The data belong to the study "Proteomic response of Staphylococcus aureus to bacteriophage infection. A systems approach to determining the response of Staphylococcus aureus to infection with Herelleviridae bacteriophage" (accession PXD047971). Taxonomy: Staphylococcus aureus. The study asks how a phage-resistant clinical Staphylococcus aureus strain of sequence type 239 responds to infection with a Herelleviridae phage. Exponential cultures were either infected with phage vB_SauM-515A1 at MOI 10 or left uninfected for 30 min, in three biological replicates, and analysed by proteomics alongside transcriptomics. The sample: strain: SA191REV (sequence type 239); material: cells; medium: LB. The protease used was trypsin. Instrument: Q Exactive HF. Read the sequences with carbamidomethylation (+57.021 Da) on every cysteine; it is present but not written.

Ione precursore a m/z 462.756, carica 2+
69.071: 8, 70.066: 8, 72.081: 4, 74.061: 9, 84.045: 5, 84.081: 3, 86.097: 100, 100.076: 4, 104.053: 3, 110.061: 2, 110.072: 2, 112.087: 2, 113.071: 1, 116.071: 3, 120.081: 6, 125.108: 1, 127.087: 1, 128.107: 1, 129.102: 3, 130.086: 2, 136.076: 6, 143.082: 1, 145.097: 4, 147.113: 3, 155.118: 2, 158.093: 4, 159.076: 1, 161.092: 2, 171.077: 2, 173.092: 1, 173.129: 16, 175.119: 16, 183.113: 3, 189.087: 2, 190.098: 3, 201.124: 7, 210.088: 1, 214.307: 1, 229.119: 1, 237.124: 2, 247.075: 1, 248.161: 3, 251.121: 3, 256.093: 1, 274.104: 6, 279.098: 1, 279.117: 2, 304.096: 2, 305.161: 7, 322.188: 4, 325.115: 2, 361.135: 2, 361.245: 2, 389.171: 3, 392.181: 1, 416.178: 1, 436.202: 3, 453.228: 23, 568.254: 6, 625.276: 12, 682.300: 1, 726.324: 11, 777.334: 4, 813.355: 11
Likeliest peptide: ATYDILTK
Est. probability: 90%
PTMs: none; Formula: C42H69N9O14; Intensity explained: 38%; Bonds covered: 4 of 7; Source protein: Clumping factor B (clfB, Q99R07); Residues: 296-303; Organism: Staphylococcus aureus; Observed mass: 923.497 Da; Order taken from the database: A1-T2, Y3-I5
Fragment assignments:
imm. L/I 86.097
imm. T 74.061
imm. Y 136.076
a2+ 145.097
y1-H2O+ 129.102
y1+ 147.113
imm. K-NH3 84.081
y2+ 248.161
y1-NH3+ 130.086
y3+ 361.245
internal YDI 392.181
b2+ 173.092